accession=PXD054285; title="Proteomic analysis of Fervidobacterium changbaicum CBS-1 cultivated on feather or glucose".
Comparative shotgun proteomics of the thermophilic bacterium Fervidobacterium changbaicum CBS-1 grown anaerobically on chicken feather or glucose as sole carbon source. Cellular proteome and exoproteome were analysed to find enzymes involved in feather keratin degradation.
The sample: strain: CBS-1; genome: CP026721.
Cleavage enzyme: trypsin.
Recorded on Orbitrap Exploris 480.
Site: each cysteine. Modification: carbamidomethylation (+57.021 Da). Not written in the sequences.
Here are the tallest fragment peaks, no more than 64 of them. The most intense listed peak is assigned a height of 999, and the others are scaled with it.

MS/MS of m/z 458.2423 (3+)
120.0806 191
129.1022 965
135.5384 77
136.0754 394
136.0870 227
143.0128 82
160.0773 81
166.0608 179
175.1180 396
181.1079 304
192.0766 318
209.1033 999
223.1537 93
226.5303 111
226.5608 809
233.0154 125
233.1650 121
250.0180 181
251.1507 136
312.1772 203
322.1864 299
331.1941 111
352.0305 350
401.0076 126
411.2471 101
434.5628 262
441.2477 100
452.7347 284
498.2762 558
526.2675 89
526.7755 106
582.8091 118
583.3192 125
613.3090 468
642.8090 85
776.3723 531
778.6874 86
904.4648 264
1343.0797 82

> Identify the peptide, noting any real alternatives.
- AHLFKYDSVHR (prob. 99%)

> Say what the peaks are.
m/z 120.0806: imm. F
m/z 136.0754: imm. Y
m/z 175.1180: y1
m/z 181.1079: a2
m/z 209.1033: b2
m/z 223.1537: HL-CO internal
m/z 251.1507: HL internal
m/z 312.1772: y2
m/z 322.1864: b3
m/z 411.2471: y3
m/z 434.5628: y10³⁺
m/z 452.7347: y7²⁺
m/z 498.2762: y4
m/z 526.2675: y8²⁺
m/z 582.8091: y9²⁺
m/z 613.3090: y5
m/z 776.3723: y6
m/z 904.4648: y7